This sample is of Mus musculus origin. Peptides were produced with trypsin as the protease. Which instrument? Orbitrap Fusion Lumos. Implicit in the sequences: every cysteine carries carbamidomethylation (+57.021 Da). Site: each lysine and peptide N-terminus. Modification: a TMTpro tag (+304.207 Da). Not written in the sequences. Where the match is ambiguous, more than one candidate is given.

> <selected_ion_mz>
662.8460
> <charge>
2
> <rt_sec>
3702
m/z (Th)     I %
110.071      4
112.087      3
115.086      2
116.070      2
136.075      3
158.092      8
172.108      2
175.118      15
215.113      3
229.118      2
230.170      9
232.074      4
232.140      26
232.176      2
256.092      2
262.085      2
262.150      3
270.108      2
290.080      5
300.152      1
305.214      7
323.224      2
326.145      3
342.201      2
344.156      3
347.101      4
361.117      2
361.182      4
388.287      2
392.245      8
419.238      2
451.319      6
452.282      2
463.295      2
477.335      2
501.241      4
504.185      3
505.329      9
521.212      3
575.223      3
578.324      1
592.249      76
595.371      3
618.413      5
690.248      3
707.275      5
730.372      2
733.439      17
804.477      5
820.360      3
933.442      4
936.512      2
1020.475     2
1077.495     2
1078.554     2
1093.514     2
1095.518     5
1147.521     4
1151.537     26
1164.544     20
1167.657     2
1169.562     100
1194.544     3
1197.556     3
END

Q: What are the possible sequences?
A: SLLDACEGR, very high

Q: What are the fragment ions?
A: Imm-R-17 112.087, y1-17 158.092, y1 175.118, y2-17 215.113, internal LD 229.118, internal AC 232.074, y2 232.140, internal CE-28 262.085, internal CE 290.080, internal LDA 300.152, tag ion 305.214, internal LLD 342.201, y3-17 344.156, internal DAC 347.101, internal ACE 361.117, y3 361.182, b1 392.245, a2 477.335, y4-17 504.185, b2 505.329, y4 521.212, y5-17 575.223, y5 592.249, b3 618.413, y6-17 690.248, y6 707.275, b4 733.439, b5 804.477, y7 820.360, y8 933.442